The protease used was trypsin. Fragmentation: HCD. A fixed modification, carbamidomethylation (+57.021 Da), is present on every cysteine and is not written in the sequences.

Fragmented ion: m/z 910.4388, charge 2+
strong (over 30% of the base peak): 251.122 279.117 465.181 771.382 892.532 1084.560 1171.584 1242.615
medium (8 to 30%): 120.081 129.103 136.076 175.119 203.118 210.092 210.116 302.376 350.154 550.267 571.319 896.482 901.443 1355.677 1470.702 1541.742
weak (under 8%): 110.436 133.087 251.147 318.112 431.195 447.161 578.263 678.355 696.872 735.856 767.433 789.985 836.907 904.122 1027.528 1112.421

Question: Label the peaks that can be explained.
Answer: 175.119 (y1 +R), 767.433 (y6), 896.482 (y7 +E), 1027.528 (y8 +M), 1084.560 (y9 +G), 1171.584 (y10 +S), 1242.615 (y11 +A), 1355.677 (y12 +I), 678.355 (y12++), 1470.702 (y13 +D), 735.856 (y13++), 1541.742 (y14 +A), 771.382 (y14++), 836.907 (y15++ +M), 279.117 (b2 +FM), 350.154 (b3 +A), 465.181 (b4 +D), 578.263 (b5 +I), 251.122 (a2), 550.267 (a5), 901.443 (prec-H2O++), 318.112 (internal MAD), 431.195 (internal MADI), 120.081 (Imm-F), 136.076 (Imm-Y)

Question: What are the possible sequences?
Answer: FMADIASGMEYLSTKR - 99%